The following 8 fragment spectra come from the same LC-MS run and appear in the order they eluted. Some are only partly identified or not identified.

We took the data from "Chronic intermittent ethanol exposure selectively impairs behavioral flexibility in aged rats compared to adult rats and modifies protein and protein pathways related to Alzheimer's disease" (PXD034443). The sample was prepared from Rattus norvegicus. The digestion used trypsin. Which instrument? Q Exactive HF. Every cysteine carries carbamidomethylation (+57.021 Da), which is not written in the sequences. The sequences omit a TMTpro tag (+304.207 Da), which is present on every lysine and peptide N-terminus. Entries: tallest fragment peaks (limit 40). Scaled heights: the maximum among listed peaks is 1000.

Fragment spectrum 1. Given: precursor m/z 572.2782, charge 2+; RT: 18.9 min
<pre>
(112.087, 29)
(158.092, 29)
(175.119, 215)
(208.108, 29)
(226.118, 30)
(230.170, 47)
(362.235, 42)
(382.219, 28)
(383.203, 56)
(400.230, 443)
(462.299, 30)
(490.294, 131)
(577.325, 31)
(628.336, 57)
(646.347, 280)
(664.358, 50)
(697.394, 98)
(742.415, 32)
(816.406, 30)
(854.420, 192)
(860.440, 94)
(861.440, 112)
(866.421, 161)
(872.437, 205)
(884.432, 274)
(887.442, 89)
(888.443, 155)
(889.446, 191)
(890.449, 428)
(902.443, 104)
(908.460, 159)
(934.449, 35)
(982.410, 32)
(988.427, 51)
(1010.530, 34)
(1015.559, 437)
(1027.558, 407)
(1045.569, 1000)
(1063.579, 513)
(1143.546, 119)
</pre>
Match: GQSS(+79.97)PQR
Confidence: 99%
Calculated mass: 1142.5406 Da
Share of listed intensity explained: 22%
Source protein: Inactive tyrosine-protein kinase PEAK1 (Peak1, D4A563)
Ions assigned:
<pre>
(112.087, 29) = immonium R-NH3
(158.092, 29) = y1-NH3
(175.119, 215) = y1
(208.108, 29) = ?
(226.118, 30) = ?
(230.170, 47) = ?
(362.235, 42) = b1
(382.219, 28) = y3-H2O
(383.203, 56) = y3-NH3
(400.230, 443) = y3
(462.299, 30) = a2
(490.294, 131) = b2
(577.325, 31) = b3
(628.336, 57) = ?
(646.347, 280) = b4-H3PO4
(664.358, 50) = ?
(697.394, 98) = ?
(742.415, 32) = ?
(816.406, 30) = ?
(854.420, 192) = ?
(860.440, 94) = ?
(861.440, 112) = ?
(866.421, 161) = ?
(872.437, 205) = ?
(884.432, 274) = ?
(887.442, 89) = ?
(888.443, 155) = ?
(889.446, 191) = ?
(890.449, 428) = ?
(902.443, 104) = ?
(908.460, 159) = ?
(934.449, 35) = ?
(982.410, 32) = ?
(988.427, 51) = ?
(1010.530, 34) = ?
(1015.559, 437) = ?
(1027.558, 407) = ?
(1045.569, 1000) = ?
(1063.579, 513) = ?
(1143.546, 119) = p
</pre>

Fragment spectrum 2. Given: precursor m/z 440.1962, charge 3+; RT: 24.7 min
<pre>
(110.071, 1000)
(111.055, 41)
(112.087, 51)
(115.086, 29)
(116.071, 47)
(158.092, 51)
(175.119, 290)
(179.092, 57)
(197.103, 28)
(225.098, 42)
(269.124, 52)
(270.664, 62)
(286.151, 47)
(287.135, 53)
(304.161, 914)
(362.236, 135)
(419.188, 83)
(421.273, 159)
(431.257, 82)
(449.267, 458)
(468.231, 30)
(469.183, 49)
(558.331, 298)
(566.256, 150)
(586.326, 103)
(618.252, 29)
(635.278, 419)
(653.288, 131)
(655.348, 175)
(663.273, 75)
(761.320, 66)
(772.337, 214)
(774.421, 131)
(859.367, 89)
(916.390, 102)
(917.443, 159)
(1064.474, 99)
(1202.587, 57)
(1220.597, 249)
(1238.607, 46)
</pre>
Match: GSHS(+79.97)FDER
Confidence: 99%
Calculated mass: 1317.5675 Da
Share of listed intensity explained: 79%
Source protein: Human immunodeficiency virus type I enhancer-binding protein 2 homolog (Hivep2, Q00900)
Ions assigned:
<pre>
(110.071, 1000) = immonium H
(111.055, 41) = ?
(112.087, 51) = immonium R-NH3
(115.086, 29) = ?
(116.071, 47) = ?
(158.092, 51) = y1-NH3
(175.119, 290) = y1
(179.092, 57) = ?
(197.103, 28) = internal SH-CO
(225.098, 42) = internal SH
(269.124, 52) = ?
(270.664, 62) = ?
(286.151, 47) = y2-H2O
(287.135, 53) = y2-NH3
(304.161, 914) = y2
(362.236, 135) = b1
(419.188, 83) = y3
(421.273, 159) = a2
(431.257, 82) = b2-H2O
(449.267, 458) = b2
(468.231, 30) = ?
(469.183, 49) = ?
(558.331, 298) = a3
(566.256, 150) = y4
(586.326, 103) = b3
(618.252, 29) = ?
(635.278, 419) = y5-H3PO4
(653.288, 131) = ?
(655.348, 175) = b4-H3PO4
(663.273, 75) = ?
(761.320, 66) = ?
(772.337, 214) = y6-H3PO4
(774.421, 131) = ?
(859.367, 89) = y7-H3PO4
(916.390, 102) = ?
(917.443, 159) = b6-H3PO4
(1064.474, 99) = ?
(1202.587, 57) = ?
(1220.597, 249) = ?
(1238.607, 46) = ?
</pre>

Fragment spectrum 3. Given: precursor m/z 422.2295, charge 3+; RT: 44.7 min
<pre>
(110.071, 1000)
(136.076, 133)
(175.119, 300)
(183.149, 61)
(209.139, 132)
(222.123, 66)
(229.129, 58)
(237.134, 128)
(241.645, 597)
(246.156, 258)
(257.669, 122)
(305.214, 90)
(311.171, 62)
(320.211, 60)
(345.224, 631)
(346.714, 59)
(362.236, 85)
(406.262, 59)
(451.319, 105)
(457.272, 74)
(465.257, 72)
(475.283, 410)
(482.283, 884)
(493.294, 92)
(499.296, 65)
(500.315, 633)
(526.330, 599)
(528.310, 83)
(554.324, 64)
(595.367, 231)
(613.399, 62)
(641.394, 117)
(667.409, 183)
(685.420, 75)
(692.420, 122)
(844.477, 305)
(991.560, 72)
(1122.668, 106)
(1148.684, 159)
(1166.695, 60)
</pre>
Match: TS(+79.97)PLHVAR
Confidence: 99%
Calculated mass: 1263.6661 Da
Share of listed intensity explained: 60%
Source protein: DENN domain containing 4C (Dennd4c, A0ABK0L1E9)
Ions assigned:
<pre>
(110.071, 1000) = immonium H
(136.076, 133) = ?
(175.119, 300) = y1
(183.149, 61) = ?
(209.139, 132) = internal HV-CO
(222.123, 66) = ?
(229.129, 58) = y2-NH3
(237.134, 128) = internal HV
(241.645, 597) = y4^2
(246.156, 258) = y2
(257.669, 122) = ?
(305.214, 90) = cleaved tag
(311.171, 62) = ?
(320.211, 60) = ?
(345.224, 631) = y3
(346.714, 59) = y6^2
(362.236, 85) = ?
(406.262, 59) = b1
(451.319, 105) = ?
(457.272, 74) = ?
(465.257, 72) = y4-NH3
(475.283, 410) = b2-H3PO4
(482.283, 884) = y4
(493.294, 92) = ?
(499.296, 65) = ?
(500.315, 633) = ?
(526.330, 599) = ?
(528.310, 83) = ?
(554.324, 64) = ?
(595.367, 231) = y5
(613.399, 62) = ?
(641.394, 117) = ?
(667.409, 183) = ?
(685.420, 75) = b4-H3PO4
(692.420, 122) = y6
(844.477, 305) = ?
(991.560, 72) = ?
(1122.668, 106) = ?
(1148.684, 159) = ?
(1166.695, 60) = ?
</pre>

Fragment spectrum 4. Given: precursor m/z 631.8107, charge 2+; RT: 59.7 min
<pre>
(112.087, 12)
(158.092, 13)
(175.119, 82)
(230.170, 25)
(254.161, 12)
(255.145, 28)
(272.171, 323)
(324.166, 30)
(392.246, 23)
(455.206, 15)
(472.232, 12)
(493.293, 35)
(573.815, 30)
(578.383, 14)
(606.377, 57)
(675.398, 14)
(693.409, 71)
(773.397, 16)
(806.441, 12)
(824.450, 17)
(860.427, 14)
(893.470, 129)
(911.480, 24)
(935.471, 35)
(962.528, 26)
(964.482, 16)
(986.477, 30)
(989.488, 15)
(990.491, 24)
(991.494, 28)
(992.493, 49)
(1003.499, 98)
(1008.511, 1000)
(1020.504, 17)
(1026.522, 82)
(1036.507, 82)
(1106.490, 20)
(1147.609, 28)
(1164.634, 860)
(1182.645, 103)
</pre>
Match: STLSMS(+79.97)PR
Confidence: 99%
Calculated mass: 1261.6062 Da
Share of listed intensity explained: 25%
Source protein: Protein phosphatase 1 regulatory subunit 1A (Ppp1r1a, P19103)
Ions assigned:
<pre>
(112.087, 12) = immonium R-NH3
(158.092, 13) = y1-NH3
(175.119, 82) = y1
(230.170, 25) = ?
(254.161, 12) = y2-H2O
(255.145, 28) = y2-NH3
(272.171, 323) = y2
(324.166, 30) = ?
(392.246, 23) = b1
(455.206, 15) = ?
(472.232, 12) = y4-H3PO4
(493.293, 35) = b2
(573.815, 30) = ?
(578.383, 14) = a3
(606.377, 57) = b3
(675.398, 14) = b4-H2O
(693.409, 71) = b4
(773.397, 16) = y7-H3PO4
(806.441, 12) = b5-H2O
(824.450, 17) = b5
(860.427, 14) = ?
(893.470, 129) = b6-H3PO4
(911.480, 24) = ?
(935.471, 35) = ?
(962.528, 26) = ?
(964.482, 16) = ?
(986.477, 30) = ?
(989.488, 15) = ?
(990.491, 24) = ?
(991.494, 28) = ?
(992.493, 49) = ?
(1003.499, 98) = ?
(1008.511, 1000) = ?
(1020.504, 17) = ?
(1026.522, 82) = ?
(1036.507, 82) = ?
(1106.490, 20) = ?
(1147.609, 28) = ?
(1164.634, 860) = ?
(1182.645, 103) = ?
</pre>

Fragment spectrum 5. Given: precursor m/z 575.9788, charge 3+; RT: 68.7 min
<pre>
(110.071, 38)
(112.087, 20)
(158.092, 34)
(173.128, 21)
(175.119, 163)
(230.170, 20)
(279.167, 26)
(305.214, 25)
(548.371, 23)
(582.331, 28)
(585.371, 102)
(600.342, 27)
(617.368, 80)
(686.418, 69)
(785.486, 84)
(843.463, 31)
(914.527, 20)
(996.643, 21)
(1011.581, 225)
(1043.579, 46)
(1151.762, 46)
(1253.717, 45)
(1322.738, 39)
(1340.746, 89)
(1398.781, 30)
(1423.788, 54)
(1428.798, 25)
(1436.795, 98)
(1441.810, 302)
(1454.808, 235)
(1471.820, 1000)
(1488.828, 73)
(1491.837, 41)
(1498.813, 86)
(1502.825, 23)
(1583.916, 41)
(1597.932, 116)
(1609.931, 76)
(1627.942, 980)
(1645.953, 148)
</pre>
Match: S(+79.97)SRPEVTPISLR
Confidence: 60%
Also possible: SS(+79.97)RPEVTPISLR (confidence 40%)
Localization is not certain.
Ions assigned for the first candidate:
<pre>
(110.071, 38) = ?
(112.087, 20) = immonium R-NH3
(158.092, 34) = y1-NH3
(173.128, 21) = ?
(175.119, 163) = y1
(230.170, 20) = ?
(279.167, 26) = ?
(305.214, 25) = cleaved tag
(548.371, 23) = ?
(582.331, 28) = ?
(585.371, 102) = y5
(600.342, 27) = ?
(617.368, 80) = b3-H3PO4
(686.418, 69) = y6
(785.486, 84) = y7
(843.463, 31) = b5-H3PO4
(914.527, 20) = y8
(996.643, 21) = ?
(1011.581, 225) = y9
(1043.579, 46) = b7-H3PO4
(1151.762, 46) = ?
(1253.717, 45) = b9-H3PO4
(1322.738, 39) = ?
(1340.746, 89) = b10-H3PO4
(1398.781, 30) = ?
(1423.788, 54) = ?
(1428.798, 25) = ?
(1436.795, 98) = ?
(1441.810, 302) = ?
(1454.808, 235) = ?
(1471.820, 1000) = ?
(1488.828, 73) = ?
(1491.837, 41) = ?
(1498.813, 86) = ?
(1502.825, 23) = ?
(1583.916, 41) = ?
(1597.932, 116) = ?
(1609.931, 76) = ?
(1627.942, 980) = ?
(1645.953, 148) = ?
</pre>

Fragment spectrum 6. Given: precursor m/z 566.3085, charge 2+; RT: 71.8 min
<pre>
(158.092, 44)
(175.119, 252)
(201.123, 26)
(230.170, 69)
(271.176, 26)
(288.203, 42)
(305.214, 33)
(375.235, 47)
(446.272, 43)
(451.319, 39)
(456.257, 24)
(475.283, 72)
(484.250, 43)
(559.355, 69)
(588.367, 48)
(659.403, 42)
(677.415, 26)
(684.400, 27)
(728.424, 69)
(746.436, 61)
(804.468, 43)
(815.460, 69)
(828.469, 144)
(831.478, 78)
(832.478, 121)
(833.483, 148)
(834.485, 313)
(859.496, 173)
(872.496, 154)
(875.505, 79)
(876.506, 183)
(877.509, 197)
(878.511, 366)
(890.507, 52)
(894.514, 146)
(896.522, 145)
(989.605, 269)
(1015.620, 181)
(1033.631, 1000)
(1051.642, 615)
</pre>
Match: TS(+79.97)LASLR
Confidence: 60%
Also possible: T(+79.97)SLASLR (confidence 25%); TS(+79.97)IASLR (confidence 5%)
Ions assigned for the first candidate:
<pre>
(158.092, 44) = y1-NH3
(175.119, 252) = y1
(201.123, 26) = ?
(230.170, 69) = ?
(271.176, 26) = y2-NH3
(288.203, 42) = y2
(305.214, 33) = cleaved tag
(375.235, 47) = y3
(446.272, 43) = y4
(451.319, 39) = ?
(456.257, 24) = ?
(475.283, 72) = b2-H3PO4
(484.250, 43) = ?
(559.355, 69) = y5
(588.367, 48) = b3-H3PO4
(659.403, 42) = b4-H3PO4
(677.415, 26) = ?
(684.400, 27) = ?
(728.424, 69) = ?
(746.436, 61) = b5-H3PO4
(804.468, 43) = ?
(815.460, 69) = ?
(828.469, 144) = ?
(831.478, 78) = ?
(832.478, 121) = ?
(833.483, 148) = ?
(834.485, 313) = ?
(859.496, 173) = ?
(872.496, 154) = ?
(875.505, 79) = ?
(876.506, 183) = ?
(877.509, 197) = ?
(878.511, 366) = ?
(890.507, 52) = ?
(894.514, 146) = ?
(896.522, 145) = ?
(989.605, 269) = ?
(1015.620, 181) = ?
(1033.631, 1000) = ?
(1051.642, 615) = ?
</pre>

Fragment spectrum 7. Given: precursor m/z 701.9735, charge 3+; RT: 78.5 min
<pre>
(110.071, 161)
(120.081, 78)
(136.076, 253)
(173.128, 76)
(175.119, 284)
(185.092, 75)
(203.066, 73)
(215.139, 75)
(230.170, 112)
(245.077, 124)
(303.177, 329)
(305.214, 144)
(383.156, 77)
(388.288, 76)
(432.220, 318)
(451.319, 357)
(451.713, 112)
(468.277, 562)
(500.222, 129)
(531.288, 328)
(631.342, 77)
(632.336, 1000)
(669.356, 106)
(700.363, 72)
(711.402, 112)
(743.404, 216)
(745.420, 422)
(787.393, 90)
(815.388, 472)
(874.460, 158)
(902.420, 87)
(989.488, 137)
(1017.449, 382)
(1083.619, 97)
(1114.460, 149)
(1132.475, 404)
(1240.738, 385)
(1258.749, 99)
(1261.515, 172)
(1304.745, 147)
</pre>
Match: YYS(+79.97)DSDDELTVEQR
Confidence: 90%
Also possible: YYSDS(+79.97)DDELTVEQR (confidence 10%)
Localization is not certain.
Calculated mass: 2102.9006 Da
Share of listed intensity explained: 69%
Ions assigned for the first candidate:
<pre>
(110.071, 161) = ?
(120.081, 78) = ?
(136.076, 253) = immonium Y
(173.128, 76) = ?
(175.119, 284) = y1
(185.092, 75) = ?
(203.066, 73) = internal DS
(215.139, 75) = internal LT
(230.170, 112) = ?
(245.077, 124) = internal DE
(303.177, 329) = y2
(305.214, 144) = cleaved tag
(383.156, 77) = ?
(388.288, 76) = ?
(432.220, 318) = y3
(451.319, 357) = ?
(451.713, 112) = ?
(468.277, 562) = b1
(500.222, 129) = ?
(531.288, 328) = y4
(631.342, 77) = b2
(632.336, 1000) = y5
(669.356, 106) = ?
(700.363, 72) = b3-H3PO4
(711.402, 112) = ?
(743.404, 216) = ?
(745.420, 422) = y6
(787.393, 90) = ?
(815.388, 472) = b4-H3PO4
(874.460, 158) = y7
(902.420, 87) = b5-H3PO4
(989.488, 137) = y8
(1017.449, 382) = b6-H3PO4
(1083.619, 97) = ?
(1114.460, 149) = ?
(1132.475, 404) = b7-H3PO4
(1240.738, 385) = ?
(1258.749, 99) = ?
(1261.515, 172) = b8-H3PO4
(1304.745, 147) = ?
</pre>

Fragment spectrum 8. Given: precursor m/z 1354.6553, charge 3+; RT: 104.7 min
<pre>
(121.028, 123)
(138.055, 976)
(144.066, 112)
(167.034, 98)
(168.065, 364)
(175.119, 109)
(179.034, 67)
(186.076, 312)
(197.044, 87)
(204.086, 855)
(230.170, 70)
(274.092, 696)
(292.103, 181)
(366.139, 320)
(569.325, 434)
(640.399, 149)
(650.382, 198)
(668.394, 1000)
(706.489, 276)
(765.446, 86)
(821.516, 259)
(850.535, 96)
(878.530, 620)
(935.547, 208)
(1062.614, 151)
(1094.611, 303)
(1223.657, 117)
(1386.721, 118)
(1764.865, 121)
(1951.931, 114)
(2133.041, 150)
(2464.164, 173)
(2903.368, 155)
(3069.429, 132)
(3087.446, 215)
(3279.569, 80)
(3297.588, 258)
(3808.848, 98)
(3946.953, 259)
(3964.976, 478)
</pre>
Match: YTVPLPSPVQDSENLS(+79.97)GESGSFYEGTDDKVR
Confidence: 60%
Also possible: YTVPLPSPVQDS(+79.97)ENLSGESGSFYEGTDDKVR (confidence 20%); something unlisted (confidence 20%)
Localization is not certain.
Ions assigned for the first candidate:
<pre>
(121.028, 123) = ?
(138.055, 976) = ?
(144.066, 112) = ?
(167.034, 98) = ?
(168.065, 364) = ?
(175.119, 109) = y1
(179.034, 67) = ?
(186.076, 312) = ?
(197.044, 87) = ?
(204.086, 855) = ?
(230.170, 70) = ?
(274.092, 696) = ?
(292.103, 181) = ?
(366.139, 320) = ?
(569.325, 434) = b2
(640.399, 149) = a3
(650.382, 198) = b3-H2O
(668.394, 1000) = b3
(706.489, 276) = y3
(765.446, 86) = b4
(821.516, 259) = y4
(850.535, 96) = a5
(878.530, 620) = b5
(935.547, 208) = ?
(1062.614, 151) = b7
(1094.611, 303) = y7
(1223.657, 117) = y8
(1386.721, 118) = y9
(1764.865, 121) = y13
(1951.931, 114) = ?
(2133.041, 150) = y17-H3PO4
(2464.164, 173) = ?
(2903.368, 155) = ?
(3069.429, 132) = ?
(3087.446, 215) = ?
(3279.569, 80) = ?
(3297.588, 258) = ?
(3808.848, 98) = ?
(3946.953, 259) = ?
(3964.976, 478) = ?
</pre>